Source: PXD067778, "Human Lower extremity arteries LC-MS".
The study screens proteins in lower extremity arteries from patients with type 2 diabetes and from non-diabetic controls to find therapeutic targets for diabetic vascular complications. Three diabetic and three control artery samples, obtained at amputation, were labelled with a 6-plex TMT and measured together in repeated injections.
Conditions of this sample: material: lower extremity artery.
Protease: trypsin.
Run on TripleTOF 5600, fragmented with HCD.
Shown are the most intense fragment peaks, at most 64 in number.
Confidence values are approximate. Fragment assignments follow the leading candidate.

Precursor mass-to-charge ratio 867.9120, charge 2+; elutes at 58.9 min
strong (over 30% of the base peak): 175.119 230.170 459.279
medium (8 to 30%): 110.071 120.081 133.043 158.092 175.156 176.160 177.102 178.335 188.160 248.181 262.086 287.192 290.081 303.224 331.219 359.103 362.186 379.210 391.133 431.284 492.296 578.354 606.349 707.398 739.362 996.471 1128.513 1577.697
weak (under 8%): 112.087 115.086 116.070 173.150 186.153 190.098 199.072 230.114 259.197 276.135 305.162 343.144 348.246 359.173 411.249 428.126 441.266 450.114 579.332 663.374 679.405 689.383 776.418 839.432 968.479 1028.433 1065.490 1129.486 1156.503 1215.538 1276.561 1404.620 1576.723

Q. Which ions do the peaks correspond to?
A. [(175.119, "y1 +R"), (379.210, "y3 +GF"), (492.296, "y4 +I"), (579.332, "y5 +S"), (739.362, "y6 +C[+57.0215]"), (1028.433, "y8 +C[+57.0215]E"), (1129.486, "y9 +T"), (1276.561, "y10 +F"), (1404.620, "y11 +Q"), (331.219, "b1 +[+229.1629]-T"), (459.279, "b2 +Q"), (606.349, "b3 +F"), (707.398, "b4 +T"), (996.471, "b6 +C[+57.0215]E"), (1156.503, "b7 +C[+57.0215]"), (158.092, "y1-NH3"), (305.162, "y2-NH3"), (362.186, "y3-NH3"), (441.266, "b2-H2O"), (689.383, "b4-H2O"), (303.224, "a1"), (431.284, "a2"), (578.354, "a3"), (679.405, "a4"), (968.479, "a6"), (1128.513, "a7"), (262.086, "int. TC[+57.0215]"), (276.135, "int. QF"), (290.081, "int. C[+57.0215]E"), (391.133, "int. TC[+57.0215]E"), (450.114, "int. C[+57.0215]EC[+57.0215]"), (112.087, "imm R-NH3"), (120.081, "imm F"), (133.043, "imm C(cam)"), (230.170, "whole tag")]

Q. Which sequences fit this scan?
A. [+229.1629]-TQFTC[+57.0215]EC[+57.0215]SIGFR
P(correct): 99%

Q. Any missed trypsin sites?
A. None.

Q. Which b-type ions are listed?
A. b1, b2, b3, b4, b6 and b7.

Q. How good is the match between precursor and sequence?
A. Theory gives m/z 867.9107; the error is then +1.5 ppm.

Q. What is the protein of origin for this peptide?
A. Nidogen-1 (NID1, P14543), residues 691 to 702.